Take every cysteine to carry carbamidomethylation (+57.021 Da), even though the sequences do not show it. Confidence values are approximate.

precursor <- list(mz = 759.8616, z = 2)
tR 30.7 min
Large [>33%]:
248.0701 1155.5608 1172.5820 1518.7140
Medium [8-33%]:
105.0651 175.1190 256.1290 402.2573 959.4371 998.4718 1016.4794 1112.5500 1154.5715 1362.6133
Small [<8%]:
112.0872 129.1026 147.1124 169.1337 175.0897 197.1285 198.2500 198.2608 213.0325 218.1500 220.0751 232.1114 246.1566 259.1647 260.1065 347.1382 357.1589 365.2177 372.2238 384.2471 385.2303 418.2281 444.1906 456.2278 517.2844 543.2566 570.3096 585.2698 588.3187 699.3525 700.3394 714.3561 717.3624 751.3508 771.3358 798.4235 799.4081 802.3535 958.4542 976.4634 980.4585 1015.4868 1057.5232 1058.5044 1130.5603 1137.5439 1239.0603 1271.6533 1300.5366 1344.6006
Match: SCVPVCVEADARR - 0.99
Elemental formula: C60H103N21O21S2 | Calculated mass: 1517.7079 Da | Error: +0.5 ppm | Share of listed intensity explained: 76% | Bonds covered: 9 of 12 | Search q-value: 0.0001 | From protein: UPAR/Ly6 domain-containing protein (A0A3Q0KD07) | Location: 71-83 | Stretches of unproven order: S1-C2, C6-V7, A11-R12
Labelled peaks:
112.0872,imm(R-NH3)
169.1337,int(VP-CO)
175.1190,y1
197.1285,int(VP)
220.0751,a2
232.1114,int(CV-CO)
248.0701,b2
260.1065,int(CV)
347.1382,b3
357.1589,int(CVP)
384.2471,y3-H2O
385.2303,y3-NH3
402.2573,y3
444.1906,b4
456.2278,int(CVPV)
517.2844,y4
543.2566,b5
570.3096,y5-H2O
585.2698,int(PVCVE)
588.3187,y5
699.3525,y6-H2O
700.3394,y6-NH3
717.3624,y6
751.3508,prec-NH3^2
798.4235,y7-H2O
799.4081,y7-NH3
802.3535,b7
958.4542,y8-H2O
959.4371,y8-NH3
976.4634,y8
1057.5232,y9-H2O
1058.5044,y9-NH3
1154.5715,y10-H2O
1155.5608,y10-NH3
1172.5820,y10
1271.6533,y11
1344.6006,b12
1518.7140,prec

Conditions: The origin of the sample is Schistosoma mansoni. The sample: material: esophageal fragment; time: adult, 45 days after mouse infection. Proteins were proteolysed with trypsin.